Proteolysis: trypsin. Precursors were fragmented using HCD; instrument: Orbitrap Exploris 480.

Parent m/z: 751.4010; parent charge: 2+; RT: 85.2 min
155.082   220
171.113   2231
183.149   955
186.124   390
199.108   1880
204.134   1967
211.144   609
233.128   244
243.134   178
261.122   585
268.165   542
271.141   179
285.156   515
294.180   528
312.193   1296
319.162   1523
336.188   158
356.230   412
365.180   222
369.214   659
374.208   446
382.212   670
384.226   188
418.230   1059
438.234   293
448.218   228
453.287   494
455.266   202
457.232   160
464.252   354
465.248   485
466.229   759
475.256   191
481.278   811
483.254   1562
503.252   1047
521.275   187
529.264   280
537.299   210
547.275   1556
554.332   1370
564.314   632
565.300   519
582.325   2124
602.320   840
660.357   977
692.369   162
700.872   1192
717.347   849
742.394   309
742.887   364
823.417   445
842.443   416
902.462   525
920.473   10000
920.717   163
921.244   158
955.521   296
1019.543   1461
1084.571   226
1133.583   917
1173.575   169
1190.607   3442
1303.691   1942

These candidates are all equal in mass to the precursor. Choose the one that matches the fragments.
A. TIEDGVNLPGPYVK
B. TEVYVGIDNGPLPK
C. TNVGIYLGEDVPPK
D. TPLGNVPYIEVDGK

(D)
Tally of matched b and y ions: 1 for A, 1 for B, 1 for C and 20 for D.

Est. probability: 99%
Explained peaks:
ion	m/z
y2	204.134
y3	319.162
y4	418.230
y5	547.275
y6	660.357
y7	823.417
y8	920.473
y9	1019.543
y10	1133.583
y11	1190.607
y12	1303.691
y13 2+	700.872
b2	199.108
b3	312.193
b4	369.214
b5	483.254
b6	582.325
b8	842.443
b9	955.521
b10	1084.571
y2-H2O	186.124
y5-H2O	529.264
y8-H2O	902.462
y11-NH3	1173.575
b3-H2O	294.180
b5-H2O	465.248
b5-NH3	466.229
b6-H2O	564.314
b6-NH3	565.300
a2	171.113
a6	554.332
prec-H2O 2+	742.394
prec-NH3 2+	742.887
internal PL-CO	183.149
internal PL	211.144
internal PY-CO	233.128
internal IE	243.134
internal PY	261.122
internal PLG	268.165
internal GNV	271.141
internal LGN	285.156
internal PYI	374.208
internal PLGN	382.212
internal LGNV	384.226
internal IEVD	457.232
internal PLGNV	481.278
internal PYIE	503.252
internal PYIEV	602.320
internal PYIEVD	717.347